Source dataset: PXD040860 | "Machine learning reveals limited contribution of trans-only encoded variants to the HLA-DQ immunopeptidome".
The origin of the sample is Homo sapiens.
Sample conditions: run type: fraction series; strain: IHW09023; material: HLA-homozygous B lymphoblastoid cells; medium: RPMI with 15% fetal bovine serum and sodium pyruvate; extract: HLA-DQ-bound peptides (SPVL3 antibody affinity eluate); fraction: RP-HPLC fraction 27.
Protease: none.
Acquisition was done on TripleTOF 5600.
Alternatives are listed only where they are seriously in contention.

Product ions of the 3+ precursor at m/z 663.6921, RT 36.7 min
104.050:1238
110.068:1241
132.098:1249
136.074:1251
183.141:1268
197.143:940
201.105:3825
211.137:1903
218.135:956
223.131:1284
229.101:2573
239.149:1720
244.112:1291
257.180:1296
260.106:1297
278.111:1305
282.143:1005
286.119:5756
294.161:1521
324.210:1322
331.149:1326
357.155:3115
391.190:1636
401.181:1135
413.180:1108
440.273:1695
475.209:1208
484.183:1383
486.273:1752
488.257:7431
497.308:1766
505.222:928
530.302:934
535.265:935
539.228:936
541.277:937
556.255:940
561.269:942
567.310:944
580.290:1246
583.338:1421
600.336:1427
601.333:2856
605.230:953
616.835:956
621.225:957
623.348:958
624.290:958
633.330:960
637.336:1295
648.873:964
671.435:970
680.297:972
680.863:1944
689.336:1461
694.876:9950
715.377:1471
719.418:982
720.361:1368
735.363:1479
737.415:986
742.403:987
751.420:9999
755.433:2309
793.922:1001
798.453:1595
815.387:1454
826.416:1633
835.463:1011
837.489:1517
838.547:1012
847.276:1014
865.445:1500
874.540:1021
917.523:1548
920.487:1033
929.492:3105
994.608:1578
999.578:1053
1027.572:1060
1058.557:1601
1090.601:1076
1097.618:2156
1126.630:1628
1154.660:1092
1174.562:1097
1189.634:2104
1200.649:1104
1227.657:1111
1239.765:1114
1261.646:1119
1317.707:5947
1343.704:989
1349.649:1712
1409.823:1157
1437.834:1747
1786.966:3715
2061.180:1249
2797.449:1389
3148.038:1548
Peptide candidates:
1. KM(+15.99)RMATPLLMQALPMGAL (prob. 0.85)
2. KMRM(+15.99)ATPLLMQALPMGAL (prob. 0.10)
Too few site-determining ions to place the modification firmly.
Mods: oxidation on M2
Monoisotopic mass: 1988.0443 Da
Bonds covered: 11 of 17
Organism: Homo sapiens
Measured neutral mass: 1988.054 Da
Residues the ladder does not order: K1-M4, A5-T6, P7-L9
Annotated peaks for the first candidate: y1 +L = 132.098, y4 +MGA = 391.190, y5 +P = 488.257, y6 +L = 601.333, b4(2+) = 282.143, b6 +AT = 735.363, b9 +PLL = 1058.557, b10 +M = 1189.634, b11 +Q = 1317.707, b12(2+) +A = 694.876, b13(2+) +L = 751.420, b15(2+) +PM = 865.445, b16 +G = 1786.966, b17(2+) +A = 929.492, y10-17 = 1027.572, b7-17 = 815.387, b13-18(2+) = 742.403, b17-18(2+) = 920.487, int. MGA = 260.106, int. PMG = 286.119, int. MQA = 331.149, int. PMGA = 357.155, int. MATP = 401.181, int. LLMQ = 486.273, M immonium = 104.050